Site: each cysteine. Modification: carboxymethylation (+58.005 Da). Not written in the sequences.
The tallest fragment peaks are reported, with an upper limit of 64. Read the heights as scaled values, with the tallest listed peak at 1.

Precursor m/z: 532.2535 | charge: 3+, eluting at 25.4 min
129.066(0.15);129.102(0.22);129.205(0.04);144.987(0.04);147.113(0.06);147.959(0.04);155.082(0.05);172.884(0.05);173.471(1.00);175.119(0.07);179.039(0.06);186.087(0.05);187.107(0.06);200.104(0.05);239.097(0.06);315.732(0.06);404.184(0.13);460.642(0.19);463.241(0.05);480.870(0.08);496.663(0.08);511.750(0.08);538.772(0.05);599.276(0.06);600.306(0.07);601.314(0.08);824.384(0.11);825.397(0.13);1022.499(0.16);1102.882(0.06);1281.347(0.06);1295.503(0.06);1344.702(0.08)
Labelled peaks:
mz,ion
147.113,y1
599.276,y5
824.384,y7
1022.499,y9
511.750,y9 2+
129.066,b2
200.104,b3
129.102,y1-H2O
404.184,y7-NH3 2+
186.087,AGG internal
Peptide candidates:
#1 GAAGGASTPTPQHGEEK [probable]
Mods: none | Precursor error: +0.2 ppm | Bond coverage: 6 of 16 | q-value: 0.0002 | From protein: Leucine zipper putative tumor suppressor 3 (LZTS3, O60299) | Location: 641-657 | Protein's organism: Homo sapiens | Precursor neutral mass: 1593.739 Da | Order not shown by the fragments: G1-A2, G4-T8, P9-T10, P11-Q12, H13-E16

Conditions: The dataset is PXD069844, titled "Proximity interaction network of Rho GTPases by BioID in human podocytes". Sample from Homo sapiens. Sample details: material: immortalized podocytes, streptavidin pulldown; treatment: BioID bait Cdc42; genotype: wild type. Digestion of the proteins employed trypsin. The spectra were recorded on Orbitrap Fusion.